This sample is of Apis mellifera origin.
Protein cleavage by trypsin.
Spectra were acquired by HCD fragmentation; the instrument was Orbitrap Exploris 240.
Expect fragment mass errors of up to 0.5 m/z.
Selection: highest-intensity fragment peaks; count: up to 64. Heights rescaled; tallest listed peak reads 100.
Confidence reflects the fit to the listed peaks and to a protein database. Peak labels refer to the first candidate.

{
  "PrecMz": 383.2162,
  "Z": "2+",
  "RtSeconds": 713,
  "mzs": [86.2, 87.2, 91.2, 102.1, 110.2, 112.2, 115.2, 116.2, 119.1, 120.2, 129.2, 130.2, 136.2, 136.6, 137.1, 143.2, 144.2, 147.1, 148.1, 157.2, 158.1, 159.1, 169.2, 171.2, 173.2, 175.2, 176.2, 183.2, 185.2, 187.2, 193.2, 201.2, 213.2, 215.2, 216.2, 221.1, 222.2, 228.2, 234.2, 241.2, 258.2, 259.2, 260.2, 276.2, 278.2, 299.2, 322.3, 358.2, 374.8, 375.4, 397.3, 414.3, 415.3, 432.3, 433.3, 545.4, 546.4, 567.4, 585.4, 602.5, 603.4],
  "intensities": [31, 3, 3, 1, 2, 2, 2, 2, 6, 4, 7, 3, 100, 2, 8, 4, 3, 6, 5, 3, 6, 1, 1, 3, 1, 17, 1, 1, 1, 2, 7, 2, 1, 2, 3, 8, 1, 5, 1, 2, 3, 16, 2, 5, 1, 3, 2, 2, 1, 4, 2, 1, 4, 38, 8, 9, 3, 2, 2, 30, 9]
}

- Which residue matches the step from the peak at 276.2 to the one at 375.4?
  The distance between the peaks is 99.2, which fits the residue mass of valine (V), 99.1.

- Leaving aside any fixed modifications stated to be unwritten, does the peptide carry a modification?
  No, nothing to report.

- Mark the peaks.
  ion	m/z
imm L/I	86.2
y1-H2O	157.2
y1-NH3	158.1
y1	175.2
a2	193.2
b2	221.1
y2-NH3	259.2
y2	276.2
y3	375.4
y4-NH3	415.3
y4	432.3
y4 isotope	433.3
y5	545.4
y5 isotope	546.4
y6	602.5
y6 isotope	603.4

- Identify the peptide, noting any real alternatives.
  YGIGVTR (prob. 0.99)

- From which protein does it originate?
  Probable hydroxyacid-oxoacid transhydrogenase, mitochondrial (LOC100577856, A0A7M7MPS4), residues 61 to 67; number of other genes with the same peptide: 1.

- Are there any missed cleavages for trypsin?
  No site was missed.

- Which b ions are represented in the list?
  b2.